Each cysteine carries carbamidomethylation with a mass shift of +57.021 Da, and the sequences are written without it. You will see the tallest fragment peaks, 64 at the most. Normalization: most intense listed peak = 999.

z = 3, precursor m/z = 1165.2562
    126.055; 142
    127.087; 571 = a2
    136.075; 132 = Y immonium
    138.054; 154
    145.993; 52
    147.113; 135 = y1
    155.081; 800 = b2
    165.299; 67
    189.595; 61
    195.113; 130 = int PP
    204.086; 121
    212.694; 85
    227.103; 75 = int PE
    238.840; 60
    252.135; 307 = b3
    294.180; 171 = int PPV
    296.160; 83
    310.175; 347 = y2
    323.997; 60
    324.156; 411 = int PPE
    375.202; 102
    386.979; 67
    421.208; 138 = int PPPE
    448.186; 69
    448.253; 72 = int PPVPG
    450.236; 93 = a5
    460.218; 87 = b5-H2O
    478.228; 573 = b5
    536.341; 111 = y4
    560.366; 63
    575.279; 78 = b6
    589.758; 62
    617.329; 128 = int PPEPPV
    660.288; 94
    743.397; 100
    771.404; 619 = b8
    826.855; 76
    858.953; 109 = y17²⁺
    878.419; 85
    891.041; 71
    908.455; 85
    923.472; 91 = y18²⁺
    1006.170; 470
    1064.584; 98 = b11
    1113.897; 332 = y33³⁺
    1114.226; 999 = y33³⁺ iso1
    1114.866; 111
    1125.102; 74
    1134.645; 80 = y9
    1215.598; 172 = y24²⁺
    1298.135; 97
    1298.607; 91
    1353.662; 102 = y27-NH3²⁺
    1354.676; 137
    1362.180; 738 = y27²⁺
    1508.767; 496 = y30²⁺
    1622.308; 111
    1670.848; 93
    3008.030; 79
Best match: GPPPEPPVPPVPGVSEDEAGGPGGADRAEIELLYK (0.90)
Error: +1.6 ppm | Intensity explained: 73% | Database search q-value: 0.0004 | Protein match: Adhesion G protein-coupled receptor L1 (Adgrl1, O88917) | Location: 1345-1379

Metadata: The study covers Mus musculus and Rattus norvegicus. Peptides were produced with trypsin as the protease.